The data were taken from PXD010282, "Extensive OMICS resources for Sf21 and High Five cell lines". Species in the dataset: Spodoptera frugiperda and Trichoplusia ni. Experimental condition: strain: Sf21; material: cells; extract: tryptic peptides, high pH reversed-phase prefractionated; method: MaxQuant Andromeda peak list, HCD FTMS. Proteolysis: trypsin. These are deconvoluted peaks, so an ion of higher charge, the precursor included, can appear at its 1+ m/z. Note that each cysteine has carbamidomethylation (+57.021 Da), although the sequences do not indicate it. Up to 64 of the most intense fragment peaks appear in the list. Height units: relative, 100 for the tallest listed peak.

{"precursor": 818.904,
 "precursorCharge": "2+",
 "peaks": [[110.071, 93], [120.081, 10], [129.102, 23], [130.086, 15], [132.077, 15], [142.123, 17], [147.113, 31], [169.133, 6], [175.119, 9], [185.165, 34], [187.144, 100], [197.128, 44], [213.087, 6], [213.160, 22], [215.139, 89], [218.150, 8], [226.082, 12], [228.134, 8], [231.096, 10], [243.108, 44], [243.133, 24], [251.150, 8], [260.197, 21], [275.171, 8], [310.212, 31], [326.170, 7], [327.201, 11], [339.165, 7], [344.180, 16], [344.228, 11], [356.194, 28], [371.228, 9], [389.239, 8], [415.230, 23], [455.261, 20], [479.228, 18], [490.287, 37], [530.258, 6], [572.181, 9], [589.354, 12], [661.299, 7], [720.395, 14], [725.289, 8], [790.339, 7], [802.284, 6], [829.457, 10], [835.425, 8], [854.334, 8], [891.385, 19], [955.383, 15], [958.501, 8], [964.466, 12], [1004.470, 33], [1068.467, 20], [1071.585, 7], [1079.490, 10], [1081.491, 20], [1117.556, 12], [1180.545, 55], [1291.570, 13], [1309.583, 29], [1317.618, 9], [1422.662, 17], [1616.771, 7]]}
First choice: ITIETDEDMVTEIK 99%
Modified residues: none
Calculated mass: 1635.7913 Da
Backbone bonds with an ion: 12 of 13
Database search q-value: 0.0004
Protein match: Splicing factor 3B subunit 3 (LOC118272436, A0A2H1W0W3)
Observed mass: 1635.793 Da
Fragment matches: y1 +K = 147.11, y2 +I = 260.20, y3 +E = 389.24, y4 +T = 490.29, y5 +V = 589.35, y6 +M = 720.40, y7 +D = 835.43, y8 +E = 964.47, y9 +D = 1079.49, y10 +T = 1180.55, y11 +E = 1309.58, y12 +I = 1422.66, b2 +IT = 215.14, y1-H2O = 129.10, y1-NH3 = 130.09, y3-H2O = 371.23, y11-H2O = 1291.57, b2-H2O = 197.13, b3-H2O = 310.21, a2 = 187.14, int(ET-H2O) = 213.09, int(ET) = 231.10, int(IE) = 243.13, int(TIE-H2O) = 326.17, int(TIE) = 344.18